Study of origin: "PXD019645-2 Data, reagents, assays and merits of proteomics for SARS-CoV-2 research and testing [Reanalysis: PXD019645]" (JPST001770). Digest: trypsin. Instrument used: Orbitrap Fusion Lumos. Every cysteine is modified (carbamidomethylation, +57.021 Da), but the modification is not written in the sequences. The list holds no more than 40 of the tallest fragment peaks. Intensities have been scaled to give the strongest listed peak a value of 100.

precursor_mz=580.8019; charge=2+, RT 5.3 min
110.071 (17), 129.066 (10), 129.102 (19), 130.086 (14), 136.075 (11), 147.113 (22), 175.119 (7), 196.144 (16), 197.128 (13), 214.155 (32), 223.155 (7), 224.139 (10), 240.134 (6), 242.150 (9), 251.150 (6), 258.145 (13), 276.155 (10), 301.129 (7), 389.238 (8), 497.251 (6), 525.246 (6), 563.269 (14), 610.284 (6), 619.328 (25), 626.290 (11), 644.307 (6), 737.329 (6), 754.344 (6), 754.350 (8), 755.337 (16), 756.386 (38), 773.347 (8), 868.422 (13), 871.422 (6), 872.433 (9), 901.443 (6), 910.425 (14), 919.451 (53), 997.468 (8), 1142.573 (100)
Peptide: QIYHTELEK
ID confidence: 99%
Next best: none in contention
Theoretical neutral mass: 1159.5873 Da | Matched intensity: 59% | Bond coverage: 6 of 8 | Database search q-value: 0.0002 | Precursor neutral mass: 1159.589 Da
Fragment matches:
147.11 → y1 +K
276.16 → y2 +E
389.24 → y3 +L
619.33 → y5 +TE
756.39 → y6 +H
919.45 → y7 +Y
242.15 → b2 +QI
129.10 → y1-H2O
130.09 → y1-NH3
258.15 → y2-H2O
901.44 → y7-H2O
224.14 → b2-H2O
525.25 → b4-NH3
626.29 → b5-NH3
754.35 → b6-H2O
755.34 → b6-NH3
868.42 → b7-NH3
997.47 → b8-NH3
214.16 → a2
301.13 → int(YH)
110.07 → immonium H
136.08 → immonium Y